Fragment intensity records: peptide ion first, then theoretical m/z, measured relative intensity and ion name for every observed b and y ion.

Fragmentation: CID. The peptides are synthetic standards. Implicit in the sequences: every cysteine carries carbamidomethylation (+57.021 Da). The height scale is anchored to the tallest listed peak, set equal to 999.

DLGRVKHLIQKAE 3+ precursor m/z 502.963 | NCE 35
(419.743 999) y7²⁺
(669.404 957) b6
(460.277 916) b8²⁺
(588.335 666) y5
(701.419 520) y6
(639.886 437) y11²⁺
(644.896 333) b11²⁺
(680.415 333) b12²⁺
(475.251 291) y4
(580.849 229) b10²⁺
(403.735 208) b7²⁺
(347.193 167) y3
(442.241 167) b4
(516.819 146) b9²⁺
(219.098 104) y2
(229.118 104) b2
(838.478 104) y7
(148.060 83) y1
(806.463 83) b7
(351.213 62) y6²⁺
(483.790 62) y8²⁺
(541.309 62) b5
(1032.631 42) b9
(533.324 21) y9²⁺
(919.547 21) b8

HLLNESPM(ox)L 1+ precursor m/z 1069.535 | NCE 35
(694.352 999) b6
(607.320 340) b5
(376.190 250) y3
(819.392 210) y7
(938.440 170) b8
(478.277 100) b4
(706.308 60) y6
(463.222 40) y4
(932.476 40) y8
(791.405 30) b7
(364.234 20) b3

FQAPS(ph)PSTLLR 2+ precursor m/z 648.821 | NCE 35
(950.471 999) y8
(347.171 549) b3
(276.134 470) b2
(511.258 310) y9²⁺
(1021.508 310) y9
(475.739 270) y8²⁺
(686.420 140) y6
(853.418 130) y7
(611.223 70) b5
(502.335 50) y4
(401.287 40) y3
(575.287 40) y10²⁺
(288.203 30) y2
(427.213 30) y7²⁺
(589.367 30) y5
(444.224 20) b4
(1122.523 20) b10
(343.713 10) y6²⁺
(896.355 10) b8

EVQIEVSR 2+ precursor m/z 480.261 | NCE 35
(490.262 999) y4
(262.151 579) y2
(603.346 430) y5
(361.219 390) y3
(366.206 220) y6²⁺
(731.405 200) y6
(357.177 170) b3
(470.261 80) b4
(229.118 50) b2
(175.119 40) y1
(599.304 30) b5
(698.372 30) b6
(785.404 10) b7

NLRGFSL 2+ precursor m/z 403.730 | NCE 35
(588.325 999) b5
(675.357 999) b6
(579.325 879) y5
(219.134 769) y2
(132.102 330) y1
(384.235 270) b3
(228.134 220) b2
(338.182 190) b6²⁺
(423.224 70) y4
(441.257 50) b4
(692.409 50) y6
(346.708 40) y6²⁺
(366.202 40) y3

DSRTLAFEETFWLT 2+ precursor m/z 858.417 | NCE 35
(798.888 999) b13²⁺
(742.346 759) b12²⁺
(1297.606 340) b11
(791.405 190) b7
(1483.685 170) b12
(644.336 120) b6
(920.447 120) b8
(1049.490 110) b9
(1150.537 110) b10
(796.388 100) y6
(925.430 80) y7
(419.229 60) y3
(667.345 60) y5
(1072.499 60) y8
(573.299 50) b5
(649.307 50) b11²⁺
(566.297 30) y4
(1143.536 30) y9
(460.215 20) b4
(757.388 20) y12²⁺
(359.167 10) b3
(1256.620 10) y10
(1357.667 10) y11

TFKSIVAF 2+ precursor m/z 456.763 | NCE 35
(747.440 999) b7
(676.403 619) b6
(166.086 559) y1
(664.403 490) y6
(237.123 470) y2
(374.224 230) b7²⁺
(249.123 180) b2
(536.308 100) y5
(577.334 90) b5
(336.192 70) y3
(377.218 50) b3
(811.471 10) y7

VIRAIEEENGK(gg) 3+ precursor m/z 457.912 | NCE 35
(341.716 999) b6²⁺
(318.177 979) y2
(580.289 929) y9²⁺
(432.220 779) y3
(406.237 689) b7²⁺
(553.382 669) b5
(470.759 629) b8²⁺
(527.780 589) b9²⁺
(682.425 539) b6
(440.298 440) b4
(690.305 430) y5
(261.156 400) y1
(185.134 370) b3²⁺
(636.831 330) y10²⁺
(811.467 290) b7
(561.263 280) y4
(213.160 270) b2
(556.291 270) b10²⁺
(277.195 240) b5²⁺
(819.348 180) y6
(940.510 180) b8
(216.614 170) y3²⁺
(369.261 160) b3
(345.656 140) y5²⁺
(410.178 140) y6²⁺
(281.135 100) y4²⁺
(502.238 100) y8²⁺
(220.653 20) b4²⁺
(466.720 20) y7²⁺

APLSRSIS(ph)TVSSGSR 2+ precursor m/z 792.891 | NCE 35
(693.353 999) y7
(725.430 929) b7
(652.304 919) y12²⁺
(708.846 649) y13²⁺
(493.237 639) y5
(633.808 350) b12²⁺
(757.372 310) y14²⁺
(525.314 300) b5
(592.305 300) y6
(860.351 270) y8
(608.788 240) y11²⁺
(406.204 200) y4
(1092.545 190) b10
(612.346 170) b6
(487.221 160) y9²⁺
(1060.467 130) y10
(319.172 110) y3
(1303.600 90) y12
(973.435 80) y9
(369.213 70) b4
(497.242 70) b9²⁺
(530.737 70) y10²⁺
(590.292 70) b11²⁺
(1179.577 70) b11
(1216.568 70) y11
(662.319 60) b13²⁺
(892.429 60) b8
(993.477 60) b9
(446.718 50) b8²⁺
(1266.609 50) b12
(1323.630 50) b13
(1410.662 50) b14
(363.219 40) b7²⁺
(546.776 40) b10²⁺
(262.151 30) y2
(347.180 30) y7²⁺
(282.181 20) b3
(430.679 20) y8²⁺